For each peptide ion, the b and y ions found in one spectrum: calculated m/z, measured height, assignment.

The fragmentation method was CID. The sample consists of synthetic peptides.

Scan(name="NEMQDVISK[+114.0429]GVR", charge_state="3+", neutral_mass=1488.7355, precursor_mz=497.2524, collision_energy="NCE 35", productMz=[175.119, 244.093, 274.187, 287.177, 331.209, 375.133, 387.235, 436.769, 503.192, 558.312, 573.347, 580.274, 608.785, 618.219, 623.832, 658.319, 660.379, 688.354, 717.287, 773.463, 830.371, 872.531, 917.403, 987.558], h=[9, 21, 13, 8, 75, 15, 40, 38, 2, 32, 14, 14, 34, 16, 100, 5, 36, 28, 22, 11, 7, 1, 2, 2], ion=["y1", "b2", "y2", "y4²⁺", "y3", "b3", "y6²⁺", "y7²⁺", "b4", "y9²⁺", "y4", "b9²⁺", "b10²⁺", "b5", "y10²⁺", "b11²⁺", "y5", "y11²⁺", "b6", "y6", "b7", "y7", "b8", "y8"])

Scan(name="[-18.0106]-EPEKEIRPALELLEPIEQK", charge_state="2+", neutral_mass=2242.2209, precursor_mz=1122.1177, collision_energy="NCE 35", productMz=[404.214, 466.230, 517.298, 595.272, 614.351, 637.841, 694.383, 708.356, 743.393, 750.925, 815.446, 824.985, 856.477, 863.972, 864.457, 889.507, 920.514, 953.554, 969.562, 985.036, 1018.075, 1032.547, 1049.065, 1066.602, 1098.604, 1145.631, 1211.688, 1274.674, 1379.778, 1387.758, 1500.842, 1535.879, 1629.885, 1648.963, 1726.937, 1778.006, 1840.021, 1969.064], h=[3, 1, 2, 7, 54, 3, 4, 5, 8, 2, 8, 2, 6, 6, 25, 3, 5, 16, 11, 16, 2, 4, 24, 1, 3, 6, 2, 19, 10, 10, 27, 4, 100, 7, 1, 1, 9, 10], ion=["y3", "b4", "y4", "b5", "y5", "b11²⁺", "b12²⁺", "b6", "y6", "b13²⁺", "b14²⁺", "y14²⁺", "y7", "b15²⁺", "b7", "y15²⁺", "b16²⁺", "y16²⁺", "y8", "b17²⁺", "y17²⁺", "b9", "b18²⁺", "y18²⁺", "y9", "b10", "y10", "b11", "y12", "b12", "b13", "y13", "b14", "y14", "b15", "y15", "b16", "b17"])

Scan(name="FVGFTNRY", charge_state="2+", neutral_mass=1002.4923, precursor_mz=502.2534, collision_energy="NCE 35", productMz=[247.144, 304.166, 411.716, 428.719, 451.234, 452.225, 552.282, 553.273, 666.325, 700.341, 757.363, 822.426, 856.431], h=[21, 5, 4, 3, 5, 6, 2, 22, 1, 6, 100, 2, 2], ion=["b2", "b3", "b7²⁺", "y7²⁺", "b4", "y3", "b5", "y4", "b6", "y5", "y6", "b7", "y7"])

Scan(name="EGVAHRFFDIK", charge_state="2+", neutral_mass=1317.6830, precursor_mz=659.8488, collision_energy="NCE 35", productMz=[260.197, 357.177, 375.224, 472.741, 481.764, 494.236, 517.283, 522.292, 530.254, 566.817, 586.796, 595.327, 650.337, 669.361, 797.405, 825.462, 944.474, 962.521, 1033.558, 1059.501, 1172.585], h=[37, 1, 2, 3, 2, 3, 3, 11, 19, 5, 29, 28, 70, 2, 2, 5, 7, 7, 2, 100, 9], ion=["y2", "b4", "y3", "b8²⁺", "y7²⁺", "b5", "y8²⁺", "y4", "b9²⁺", "y9²⁺", "b10²⁺", "y10²⁺", "b6", "y5", "b7", "y6", "b8", "y7", "y8", "b9", "b10"])

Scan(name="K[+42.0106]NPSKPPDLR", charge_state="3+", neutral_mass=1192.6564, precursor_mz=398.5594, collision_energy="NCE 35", productMz=[143.081, 285.156, 288.203, 299.171, 347.698, 363.219, 406.735, 453.738, 455.261, 469.241, 500.283, 512.283, 597.336], h=[2, 30, 25, 21, 3, 11, 1, 11, 100, 4, 6, 5, 22], ion=["b2²⁺", "b2", "y2", "y5²⁺", "b6²⁺", "y6²⁺", "y7²⁺", "b8²⁺", "y8²⁺", "b4", "y4", "y9²⁺", "y5"])

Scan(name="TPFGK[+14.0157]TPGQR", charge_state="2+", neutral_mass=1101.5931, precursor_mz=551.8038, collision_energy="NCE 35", productMz=[175.119, 199.108, 273.158, 303.178, 346.176, 350.709, 360.199, 372.208, 379.219, 400.719, 403.198, 452.754, 457.252, 464.748, 501.280, 545.308, 558.299, 646.356, 700.410, 743.409, 757.432, 800.430, 904.500, 928.489, 1001.553], h=[11, 6, 1, 3, 11, 5, 3, 1, 24, 2, 9, 100, 79, 4, 96, 19, 47, 29, 20, 1, 69, 3, 33, 19, 1], ion=["y1", "b2", "b5²⁺", "y2", "b3", "y6²⁺", "y3", "b7²⁺", "y7²⁺", "b8²⁺", "b4", "y8²⁺", "y4", "b9²⁺", "y9²⁺", "b5", "y5", "b6", "y6", "b7", "y7", "b8", "y8", "b9", "y9"])

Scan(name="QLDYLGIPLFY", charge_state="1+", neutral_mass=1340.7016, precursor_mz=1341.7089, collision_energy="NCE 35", productMz=[539.286, 633.324, 652.370, 690.346, 709.392, 803.430, 822.476, 900.483, 985.539, 1013.567, 1160.635], h=[35, 3, 3, 12, 3, 100, 3, 4, 4, 9, 34], ion=["y4", "b5", "y5", "b6", "y6", "b7", "y7", "b8", "y8", "b9", "b10"])

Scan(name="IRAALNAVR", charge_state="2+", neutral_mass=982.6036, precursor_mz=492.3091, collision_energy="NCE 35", productMz=[175.119, 270.192, 274.187, 320.200, 322.198, 341.230, 345.224, 355.719, 405.253, 412.267, 435.767, 459.267, 525.351, 572.352, 639.394, 643.389, 710.431, 714.426, 809.499], h=[34, 16, 2, 2, 3, 5, 5, 6, 2, 3, 15, 10, 5, 11, 11, 22, 38, 100, 66], ion=["y1", "b2", "y2", "b6²⁺", "y6²⁺", "b3", "y3", "b7²⁺", "b8²⁺", "b4", "y8²⁺", "y4", "b5", "y5", "b6", "y6", "b7", "y7", "b8"])

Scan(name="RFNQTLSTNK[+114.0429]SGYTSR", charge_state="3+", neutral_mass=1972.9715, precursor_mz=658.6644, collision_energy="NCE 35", productMz=[262.151, 292.145, 304.177, 324.167, 363.199, 380.709, 418.220, 424.225, 456.730, 474.749, 513.752, 526.262, 531.770, 546.278, 564.276, 583.283, 607.792, 647.326, 652.839, 664.334, 670.315, 696.355, 714.857, 724.866, 760.410, 778.887, 806.397, 835.908, 847.442, 856.921, 900.437, 912.453, 948.490, 1026.496, 1062.533, 1127.544, 1214.576], h=[4, 1, 2, 3, 16, 2, 5, 3, 19, 1, 12, 13, 1, 17, 16, 57, 19, 76, 1, 1, 100, 6, 3, 2, 64, 4, 4, 3, 29, 4, 2, 16, 17, 8, 14, 5, 8], ion=["y2", "y5²⁺", "b2", "b5²⁺", "y3", "b6²⁺", "b3", "b7²⁺", "y7²⁺", "b8²⁺", "y8²⁺", "y4", "b9²⁺", "b4", "y9²⁺", "y5", "y10²⁺", "b5", "b10²⁺", "y11²⁺", "y6", "b11²⁺", "y12²⁺", "b12²⁺", "b6", "y13²⁺", "b13²⁺", "y14²⁺", "b7", "b14²⁺", "b15²⁺", "y7", "b8", "y8", "b9", "y9", "y10"])

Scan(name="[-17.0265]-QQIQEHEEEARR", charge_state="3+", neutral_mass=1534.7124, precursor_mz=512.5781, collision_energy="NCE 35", productMz=[175.119, 201.632, 240.098, 266.154, 331.220, 353.182, 395.196, 402.257, 463.726, 481.241, 503.217, 528.247, 531.300, 592.276, 603.257, 610.283, 648.818, 660.342, 681.308, 747.342, 789.385, 876.385, 1005.427, 1134.470], h=[6, 20, 36, 11, 21, 18, 25, 3, 74, 12, 21, 100, 3, 99, 1, 5, 93, 3, 8, 5, 2, 6, 3, 6], ion=["y1", "y3²⁺", "b2", "y4²⁺", "y2", "b3", "y6²⁺", "y3", "y7²⁺", "b4", "b8²⁺", "y8²⁺", "y4", "y9²⁺", "b10²⁺", "b5", "y10²⁺", "y5", "b11²⁺", "b6", "y6", "b7", "b8", "b9"])